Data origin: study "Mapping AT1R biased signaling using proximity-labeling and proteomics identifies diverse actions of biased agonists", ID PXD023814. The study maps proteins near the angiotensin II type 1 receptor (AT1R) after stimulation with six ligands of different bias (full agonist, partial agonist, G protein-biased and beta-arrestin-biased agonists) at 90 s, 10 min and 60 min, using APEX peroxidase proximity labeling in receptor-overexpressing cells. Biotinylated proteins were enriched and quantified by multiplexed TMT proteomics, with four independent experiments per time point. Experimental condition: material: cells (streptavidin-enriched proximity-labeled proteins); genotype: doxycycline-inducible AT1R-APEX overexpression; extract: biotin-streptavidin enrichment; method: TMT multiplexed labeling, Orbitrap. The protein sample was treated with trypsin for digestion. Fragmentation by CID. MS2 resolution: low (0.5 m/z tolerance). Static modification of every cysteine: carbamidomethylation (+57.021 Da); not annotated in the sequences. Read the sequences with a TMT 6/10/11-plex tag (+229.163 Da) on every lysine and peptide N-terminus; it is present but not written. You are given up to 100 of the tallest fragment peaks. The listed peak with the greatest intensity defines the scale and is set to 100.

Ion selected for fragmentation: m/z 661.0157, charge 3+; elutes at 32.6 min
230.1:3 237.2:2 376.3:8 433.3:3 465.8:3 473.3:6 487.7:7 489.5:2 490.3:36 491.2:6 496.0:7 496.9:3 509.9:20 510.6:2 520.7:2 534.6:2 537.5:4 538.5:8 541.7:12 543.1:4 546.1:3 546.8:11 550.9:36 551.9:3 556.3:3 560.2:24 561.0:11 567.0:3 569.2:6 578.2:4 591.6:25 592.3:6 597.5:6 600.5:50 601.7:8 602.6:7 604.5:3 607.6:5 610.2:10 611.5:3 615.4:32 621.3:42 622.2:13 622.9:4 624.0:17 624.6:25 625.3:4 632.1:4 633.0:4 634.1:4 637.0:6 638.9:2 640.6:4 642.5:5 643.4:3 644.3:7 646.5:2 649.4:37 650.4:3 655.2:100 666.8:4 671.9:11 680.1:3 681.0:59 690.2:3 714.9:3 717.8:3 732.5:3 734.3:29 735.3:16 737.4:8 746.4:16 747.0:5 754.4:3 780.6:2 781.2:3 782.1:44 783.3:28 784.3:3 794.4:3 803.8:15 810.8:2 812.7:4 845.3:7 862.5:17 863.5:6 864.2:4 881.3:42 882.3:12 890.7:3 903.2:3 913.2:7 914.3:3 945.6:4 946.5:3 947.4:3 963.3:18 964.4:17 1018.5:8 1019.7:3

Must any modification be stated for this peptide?
Negative.

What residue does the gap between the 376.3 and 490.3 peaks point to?
Spacing 114.0 -> asparagine (N), residue mass 114.0.

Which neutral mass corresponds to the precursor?
1980.025 Da, i.e. (m/z − 1.00728) × 3.

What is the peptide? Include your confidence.
1) MEYEVHTQLMNK [very strong, 99%]

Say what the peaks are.
y(1) 376.3
y(2) 490.3
y(2) isotope 491.2
b(6)++ 509.9
y(7)++ 550.9
b(7)++ 560.2
y(8)++ 600.5
b(8)-H2O++ 615.4
y(3) 621.3
y(3) isotope 622.2
b(8)++ 624.6
parent-H2O+++ 655.2
b(9)-H2O++ 671.9
b(9)++ 681.0
y(4) 734.3
y(4) isotope 735.3
y(10)++ or b(10)++ 746.4
b(4) 782.1
b(4) isotope 783.3
b(11)++ 803.8
y(5) 862.5
y(5) isotope 863.5
b(5) 881.3
b(5) isotope 882.3
y(6) 963.3
b(6) 1018.5

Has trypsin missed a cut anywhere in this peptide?
None.

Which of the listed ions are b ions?
b4, b5, b6, b7, b8, b9 and b11.

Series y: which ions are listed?
y1, y2, y3, y4, y5, y6, y7 and y8.